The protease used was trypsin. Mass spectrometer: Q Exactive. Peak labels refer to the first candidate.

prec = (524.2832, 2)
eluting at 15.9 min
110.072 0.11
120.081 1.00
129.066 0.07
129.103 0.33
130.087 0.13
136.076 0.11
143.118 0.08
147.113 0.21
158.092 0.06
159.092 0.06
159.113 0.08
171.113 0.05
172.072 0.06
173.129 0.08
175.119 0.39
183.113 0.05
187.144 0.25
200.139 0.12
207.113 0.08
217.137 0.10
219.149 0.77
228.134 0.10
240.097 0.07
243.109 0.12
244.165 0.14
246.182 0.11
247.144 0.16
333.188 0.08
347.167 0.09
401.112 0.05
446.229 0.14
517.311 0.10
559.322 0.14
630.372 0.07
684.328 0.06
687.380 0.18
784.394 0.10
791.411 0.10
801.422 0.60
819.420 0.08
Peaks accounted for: {"y1 +R": 175.119, "y3 +GD": 347.167, "y5 +IV": 559.322, "y7 +GA": 687.380, "y8 +N": 801.422, "b2 +FV": 247.144, "y1-NH3": 158.092, "y8-NH3": 784.394, "a2": 219.149, "internal GA": 129.066, "internal NG": 172.072, "internal NGA": 243.109, "imm F": 120.081}
Interpretation: FVNGAIVGDR (very strong)
Calculated monoisotopic mass: 1046.5509 Da
Observed mass: 1046.552 Da
Residues whose order the peaks leave open: F1-V2, G4-A5, I6-V7, G8-D9